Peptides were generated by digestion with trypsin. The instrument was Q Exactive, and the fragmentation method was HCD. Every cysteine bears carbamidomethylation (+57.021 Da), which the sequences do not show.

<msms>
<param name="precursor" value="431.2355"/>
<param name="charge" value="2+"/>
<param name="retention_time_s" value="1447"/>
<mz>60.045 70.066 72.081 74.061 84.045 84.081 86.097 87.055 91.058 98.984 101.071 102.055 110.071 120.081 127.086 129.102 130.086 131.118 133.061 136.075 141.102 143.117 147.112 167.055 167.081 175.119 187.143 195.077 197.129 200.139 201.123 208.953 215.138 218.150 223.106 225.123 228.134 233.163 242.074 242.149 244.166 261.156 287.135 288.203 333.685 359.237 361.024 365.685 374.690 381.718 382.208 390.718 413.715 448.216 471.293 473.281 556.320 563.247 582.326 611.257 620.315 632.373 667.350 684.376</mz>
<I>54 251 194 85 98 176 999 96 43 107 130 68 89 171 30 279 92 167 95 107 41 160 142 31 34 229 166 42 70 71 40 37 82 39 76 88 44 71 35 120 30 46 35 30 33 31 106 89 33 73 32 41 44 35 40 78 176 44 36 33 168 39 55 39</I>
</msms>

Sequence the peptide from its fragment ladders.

Precursor at m/z 431.2355 and 2+, hence neutral mass 860.456 Da.

Take water plus a proton (19.018) as the start and read the y series from the C-terminus:
y1 175.119: +156.101 = R
y2 288.203: +113.084 = L/I
y3 359.237: +71.034 = A
y4 473.281: +114.044 = N
y5 620.315: +147.034 = M(+15.99)
Going from the last y ion to the whole peptide (MH+): 241.15 = a gap that may be L/I + Q (this step gives no order)

From these steps alone: [241.15 Da]M[Oxidation]NALR. L stands for leucine or isoleucine, which have the same mass.

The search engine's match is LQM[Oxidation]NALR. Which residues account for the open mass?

Gap 241.15 -> LQ (241.143)
Total: 860.454 Da calculated, 860.456 Da from the precursor.

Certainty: 99%
Assigned peaks: 175.119 (y1), 288.203 (y2), 359.237 (y3), 473.281 (y4), 620.315 (y5), 374.690 (y6 2+), 242.149 (b2), 556.320 (y5-CH4SO), 684.376 (y6-CH4SO), 225.123 (b2-NH3), 84.045 (imm(Q-NH3)), 86.097 (imm(L/I)), 87.055 (imm(N)), 101.071 (imm(Q))